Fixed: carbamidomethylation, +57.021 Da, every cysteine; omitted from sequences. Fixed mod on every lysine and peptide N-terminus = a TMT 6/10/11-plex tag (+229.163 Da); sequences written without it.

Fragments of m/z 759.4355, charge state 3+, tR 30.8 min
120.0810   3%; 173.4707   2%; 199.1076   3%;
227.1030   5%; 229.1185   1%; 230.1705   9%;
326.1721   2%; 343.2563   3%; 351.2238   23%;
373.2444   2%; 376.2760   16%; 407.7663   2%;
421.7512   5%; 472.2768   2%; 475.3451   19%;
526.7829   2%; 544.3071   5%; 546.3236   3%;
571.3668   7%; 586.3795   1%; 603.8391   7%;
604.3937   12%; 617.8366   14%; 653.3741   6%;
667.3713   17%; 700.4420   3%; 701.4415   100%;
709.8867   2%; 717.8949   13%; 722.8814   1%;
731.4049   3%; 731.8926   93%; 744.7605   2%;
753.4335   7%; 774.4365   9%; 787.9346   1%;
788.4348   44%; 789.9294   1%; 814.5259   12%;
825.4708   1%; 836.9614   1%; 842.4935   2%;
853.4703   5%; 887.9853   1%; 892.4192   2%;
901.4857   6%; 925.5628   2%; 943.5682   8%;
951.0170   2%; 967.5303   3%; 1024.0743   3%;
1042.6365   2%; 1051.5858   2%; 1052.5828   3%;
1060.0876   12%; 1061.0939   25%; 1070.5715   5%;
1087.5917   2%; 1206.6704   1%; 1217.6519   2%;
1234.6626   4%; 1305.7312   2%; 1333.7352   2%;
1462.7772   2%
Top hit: LLDRDTSGFVELPEVK
Match confidence: 0.99
Monoisotopic mass: 2275.2829 Da; Error: +0.8 ppm; Share of listed intensity explained: 81%; Cleavages seen: 12 of 15; Protein: EF-hand domain-containing protein (CHLRE_16g650750v5, A0A2K3CSU1); Position in protein: 192-207; Order taken from the database: L2-D3, R4-D5, S7-G8
Peak annotations: y1 (376.2760) | y2 (475.3451) | y3 (604.3937) | y4 (701.4415) | y4++ (351.2238) | y5 (814.5259) | y5++ (407.7663) | y6 (943.5682) | y7 (1042.6365) | y13++ (853.4703) | y15++ (967.5303) | b1 (343.2563) | b3 (571.3668) | b5 (842.4935) | b5++ (421.7512) | b6++ (472.2768) | b8 (1087.5917) | b8++ (544.3071) | b9 (1234.6626) | b9++ (617.8366) | b10 (1333.7352) | b10++ (667.3713) | b11 (1462.7772) | b11++ (731.8926) | b12++ (788.4348) | b13++ (836.9614) | b14++ (901.4857) | b15++ (951.0170) | y3-H2O (586.3795) | y6-H2O (925.5628) | b5-NH3 (825.4708) | b8-NH3 (1070.5715) | b11-H2O++ (722.8814) | a9 (1206.6704) | a10 (1305.7312) | prec-H2O+++ (753.4335) | int. PE-CO (199.1076) | int. PE (227.1030) | int. LD (229.1185) | int. PEV (326.1721) | F immonium (120.0810) | whole tag (230.1705)

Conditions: The sample derives from Chlamydomonas reinhardtii. Recorded for this sample: material: extracellular vesicles from culture medium. enzyme=trypsin. Data were collected with HCD fragmentation on Orbitrap Fusion.